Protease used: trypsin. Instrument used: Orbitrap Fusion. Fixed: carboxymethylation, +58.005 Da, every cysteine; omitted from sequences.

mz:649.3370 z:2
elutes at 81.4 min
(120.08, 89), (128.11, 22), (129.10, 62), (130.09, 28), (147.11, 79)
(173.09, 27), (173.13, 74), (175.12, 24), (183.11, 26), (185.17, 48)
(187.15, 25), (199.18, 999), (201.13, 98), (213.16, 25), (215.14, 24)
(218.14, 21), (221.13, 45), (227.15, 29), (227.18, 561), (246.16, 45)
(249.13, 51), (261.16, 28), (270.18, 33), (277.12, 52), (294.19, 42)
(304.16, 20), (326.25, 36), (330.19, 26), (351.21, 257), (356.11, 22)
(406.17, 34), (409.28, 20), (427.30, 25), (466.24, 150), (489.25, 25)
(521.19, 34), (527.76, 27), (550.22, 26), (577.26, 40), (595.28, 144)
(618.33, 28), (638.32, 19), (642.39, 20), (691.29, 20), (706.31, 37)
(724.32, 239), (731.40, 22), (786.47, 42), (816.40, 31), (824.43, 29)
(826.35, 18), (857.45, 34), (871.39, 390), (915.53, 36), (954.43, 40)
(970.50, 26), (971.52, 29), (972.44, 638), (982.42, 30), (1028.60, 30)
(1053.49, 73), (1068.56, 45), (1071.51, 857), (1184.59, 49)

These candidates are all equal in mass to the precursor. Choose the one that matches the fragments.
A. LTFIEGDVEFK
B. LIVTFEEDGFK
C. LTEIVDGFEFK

(B)

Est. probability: 99%
Fragment matches: 120.08 is immonium F; 129.10 is y1-H2O; 130.09 is y1-NH3; 147.11 is y1; 173.13 is int(VT-CO); 183.11 is int(VT-H2O); 185.17 is int(IV-CO); 199.18 is a2; 201.13 is int(VT); 213.16 is int(IV); 221.13 is int(TF-CO); 227.18 is b2; 249.13 is int(TF); 277.12 is int(FE); 294.19 is y2; 326.25 is b3; 351.21 is y3; 406.17 is int(FEE); 409.28 is b4-H2O; 427.30 is b4; 466.24 is y4; 521.19 is int(FEED); 577.26 is y5-H2O; 595.28 is y5; 706.31 is y6-H2O; 724.32 is y6; 871.39 is y7; 954.43 is y8-H2O; 972.44 is y8; 1053.49 is y9-H2O; 1071.51 is y9; 1184.59 is y10